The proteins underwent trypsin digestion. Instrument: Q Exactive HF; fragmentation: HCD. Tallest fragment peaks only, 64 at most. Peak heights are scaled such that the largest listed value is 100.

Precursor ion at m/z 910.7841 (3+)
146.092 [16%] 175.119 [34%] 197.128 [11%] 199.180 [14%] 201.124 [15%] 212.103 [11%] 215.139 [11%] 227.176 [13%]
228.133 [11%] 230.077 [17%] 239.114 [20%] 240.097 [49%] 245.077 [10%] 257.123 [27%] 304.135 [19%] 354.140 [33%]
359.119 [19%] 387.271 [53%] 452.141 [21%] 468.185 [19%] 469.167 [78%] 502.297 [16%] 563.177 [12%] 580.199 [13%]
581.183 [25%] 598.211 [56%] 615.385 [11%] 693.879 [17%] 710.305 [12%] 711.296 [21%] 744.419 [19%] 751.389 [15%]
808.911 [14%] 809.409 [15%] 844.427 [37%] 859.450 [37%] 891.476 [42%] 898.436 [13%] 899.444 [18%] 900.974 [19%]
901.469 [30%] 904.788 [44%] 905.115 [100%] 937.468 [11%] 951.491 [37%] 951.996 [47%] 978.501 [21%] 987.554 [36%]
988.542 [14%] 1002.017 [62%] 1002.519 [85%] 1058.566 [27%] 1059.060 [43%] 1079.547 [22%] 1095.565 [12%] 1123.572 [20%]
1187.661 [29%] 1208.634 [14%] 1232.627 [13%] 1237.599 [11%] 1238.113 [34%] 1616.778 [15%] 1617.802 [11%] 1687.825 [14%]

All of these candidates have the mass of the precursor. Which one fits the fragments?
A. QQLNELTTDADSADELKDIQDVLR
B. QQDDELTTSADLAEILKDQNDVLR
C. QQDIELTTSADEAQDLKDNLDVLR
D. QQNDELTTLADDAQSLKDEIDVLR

Choice D (QQNDELTTLADDAQSLKDEIDVLR).

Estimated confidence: very high, 99%
Assigned peaks: 175.119 = y1; 387.271 = y3; 502.297 = y4; 615.385 = y5; 744.419 = y6; 859.450 = y7; 987.554 = y8; 1187.661 = y10; 693.879 = y12^2+; 751.389 = y13^2+; 808.911 = y14^2+; 1687.825 = y15; 844.427 = y15^2+; 900.974 = y16^2+; 951.491 = y17^2+; 1002.017 = y18^2+; 1058.566 = y19^2+; 1237.599 = y22^2+; 257.123 = b2; 239.114 = b2-18; 240.097 = b2-17; 354.140 = b3-17; 468.185 = b4-18; 469.167 = b4-17; 598.211 = b5-17; 710.305 = b6-18; 711.296 = b6-17; 904.788 = precursor-18^3+; 905.115 = precursor-17^3+; 197.128 = int(LT-18); 201.124 = int(SL); 215.139 = int(LT); 230.077 = int(ND); 245.077 = int(DE); 359.119 = int(NDE); 809.409 = y14^2+ isotope; 901.469 = y16^2+ isotope; 951.996 = y17^2+ isotope; 1002.519 = y18^2+ isotope; 1059.060 = y19^2+ isotope